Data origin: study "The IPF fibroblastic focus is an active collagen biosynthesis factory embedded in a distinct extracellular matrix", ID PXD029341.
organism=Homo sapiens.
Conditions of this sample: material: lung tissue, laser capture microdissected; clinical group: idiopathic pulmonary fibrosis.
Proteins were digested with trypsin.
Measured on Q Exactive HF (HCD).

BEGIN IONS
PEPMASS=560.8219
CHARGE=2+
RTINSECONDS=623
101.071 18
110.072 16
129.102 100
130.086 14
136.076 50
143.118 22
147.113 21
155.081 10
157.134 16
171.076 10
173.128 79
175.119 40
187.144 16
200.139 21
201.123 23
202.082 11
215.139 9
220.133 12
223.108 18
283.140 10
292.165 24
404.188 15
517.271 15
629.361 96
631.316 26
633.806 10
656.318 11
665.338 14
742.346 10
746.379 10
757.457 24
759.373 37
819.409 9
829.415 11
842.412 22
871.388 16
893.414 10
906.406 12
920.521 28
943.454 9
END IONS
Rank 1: SIYKPGQTVK
Match confidence: strong
Could also be: none found
Theoretical neutral mass: 1119.6288 Da
Error: +0.4 ppm
Explained intensity: 50%
Neutral mass: 1119.629 Da
Ions assigned: Q immonium at 101.071, y1-H2O+ at 129.102, y1-NH3+ at 130.086, Y immonium at 136.076, y1+ at 147.113, a2+ at 173.128, b2+ at 201.123, PGQ internal at 283.140, y6+ at 629.361, y7+ at 757.457, y8+ at 920.521
Likely interfering peptide: ITM(ox)QNLNDR (2+), giving y1+ at 175.119, b2+ at 215.139, y3+ at 404.188, y4+ at 517.271, y5+ at 631.316, y6+ at 759.373, y7+ at 906.406